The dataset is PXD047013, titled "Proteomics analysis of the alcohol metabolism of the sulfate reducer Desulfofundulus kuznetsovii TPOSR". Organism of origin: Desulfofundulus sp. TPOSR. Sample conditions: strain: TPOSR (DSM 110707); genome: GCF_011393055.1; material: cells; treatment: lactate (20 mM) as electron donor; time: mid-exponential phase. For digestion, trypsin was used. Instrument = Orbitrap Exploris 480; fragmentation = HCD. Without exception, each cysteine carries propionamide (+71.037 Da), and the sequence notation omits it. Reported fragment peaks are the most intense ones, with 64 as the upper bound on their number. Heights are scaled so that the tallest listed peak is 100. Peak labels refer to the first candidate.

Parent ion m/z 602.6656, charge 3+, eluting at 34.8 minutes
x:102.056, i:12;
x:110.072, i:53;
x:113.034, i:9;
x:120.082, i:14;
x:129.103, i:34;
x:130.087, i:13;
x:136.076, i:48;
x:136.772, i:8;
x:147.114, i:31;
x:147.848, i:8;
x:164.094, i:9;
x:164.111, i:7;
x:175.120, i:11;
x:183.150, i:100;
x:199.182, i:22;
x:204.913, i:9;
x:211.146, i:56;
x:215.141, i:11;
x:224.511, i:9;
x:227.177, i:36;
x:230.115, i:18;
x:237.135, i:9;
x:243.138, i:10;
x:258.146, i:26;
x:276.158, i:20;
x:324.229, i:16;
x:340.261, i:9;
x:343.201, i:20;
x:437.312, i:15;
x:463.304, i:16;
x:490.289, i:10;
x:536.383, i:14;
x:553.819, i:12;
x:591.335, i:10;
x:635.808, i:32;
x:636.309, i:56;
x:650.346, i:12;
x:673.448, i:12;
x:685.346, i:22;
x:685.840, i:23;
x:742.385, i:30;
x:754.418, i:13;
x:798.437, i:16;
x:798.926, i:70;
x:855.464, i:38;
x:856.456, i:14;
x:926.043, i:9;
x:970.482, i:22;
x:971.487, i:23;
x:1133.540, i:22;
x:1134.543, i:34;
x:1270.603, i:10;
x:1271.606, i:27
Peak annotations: 147.114 is y(1) +K, 276.158 is y(2) +E, 490.289 is y(4) +TI, 591.335 is y(5) +T, 754.418 is y(6) +Y, 855.464 is y(7) +T, 970.482 is y(8) +D, 1133.540 is y(9) +Y, 1270.603 is y(10) +H, 635.808 is y(10)²⁺, 685.346 is y(11)²⁺ +V, 798.437 is y(13)²⁺ +IL, 211.146 is b(2) +PL, 324.229 is b(3) +I, 437.312 is b(4) +L, 536.383 is b(5) +V, 673.448 is b(6) +H, 129.103 is y(1)-H2O, 130.087 is y(1)-NH3, 258.146 is y(2)-H2O, 237.135 is y(4)-NH3²⁺, 183.150 is a(2), 199.182 is internal-LI-CO, 215.141 is internal-TI, 227.177 is internal-LI, 340.261 is internal-LIL, 463.304 is internal-ILVH, 102.056 is imm E, 110.072 is imm H, 136.076 is imm Y, 971.487 is y(8) iso1
Ranking:
- PLILVHYDTYTTIEK (confidence 99%)
Molecular formula: C85H132N18O25
Calculated mass: 1804.9611 Da
Precursor error: +7.7 ppm
Intensity explained: 65%
Bond coverage: 12 of 14
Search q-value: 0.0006
Precursor neutral mass: 1804.975 Da
Specificity: one end was not made by the enzyme
Order not shown by the fragments: P1-L2, T12-I13